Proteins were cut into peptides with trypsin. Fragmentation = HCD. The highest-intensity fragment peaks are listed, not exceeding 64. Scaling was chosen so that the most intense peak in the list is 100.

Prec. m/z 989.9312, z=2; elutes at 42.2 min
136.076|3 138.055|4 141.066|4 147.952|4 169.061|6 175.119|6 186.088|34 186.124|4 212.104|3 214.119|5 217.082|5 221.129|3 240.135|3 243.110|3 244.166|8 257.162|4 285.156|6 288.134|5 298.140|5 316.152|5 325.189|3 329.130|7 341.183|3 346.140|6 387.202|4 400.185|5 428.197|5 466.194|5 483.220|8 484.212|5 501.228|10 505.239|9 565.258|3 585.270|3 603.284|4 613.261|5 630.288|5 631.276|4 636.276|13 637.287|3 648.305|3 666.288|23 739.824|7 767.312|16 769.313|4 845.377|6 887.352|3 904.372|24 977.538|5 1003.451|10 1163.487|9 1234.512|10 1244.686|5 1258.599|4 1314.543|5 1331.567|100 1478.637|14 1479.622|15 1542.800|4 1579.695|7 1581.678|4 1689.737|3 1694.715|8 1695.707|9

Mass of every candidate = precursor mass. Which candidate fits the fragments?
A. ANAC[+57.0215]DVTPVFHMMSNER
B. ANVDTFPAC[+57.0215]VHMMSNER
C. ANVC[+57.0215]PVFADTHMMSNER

B, that is, ANVDTFPAC[+57.0215]VHMMSNER. Matching the b and y ions to the spectrum gives 6 for A, 19 for B and 8 for C.

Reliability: firm, 99%
What each peak is:
- b2-17, 169.061
- y1, 175.119
- b2, 186.088
- internal NV-28, 186.124
- internal NV, 214.119
- internal DT, 217.082
- a3, 257.162
- b3, 285.156
- internal VDT-18, 298.140
- internal VDT, 316.152
- internal PAC[+57.0215], 329.130
- b4, 400.185
- internal PAC[+57.0215]V, 428.197
- b5-18, 483.220
- b5-17, 484.212
- b5, 501.228
- y4, 505.239
- internal PAC[+57.0215]VH, 565.258
- b6-18, 630.288
- b6-17, 631.276
- y5, 636.276
- b6, 648.305
- y11^2+, 666.288
- y12^2+, 739.824
- y6, 767.312
- y7-17, 887.352
- y7, 904.372
- y8, 1003.451
- y9, 1163.487
- y10, 1234.512
- y11-17, 1314.543
- y11, 1331.567
- y12, 1478.637
- y13, 1579.695
- y14, 1694.715
- y14 13C, 1695.707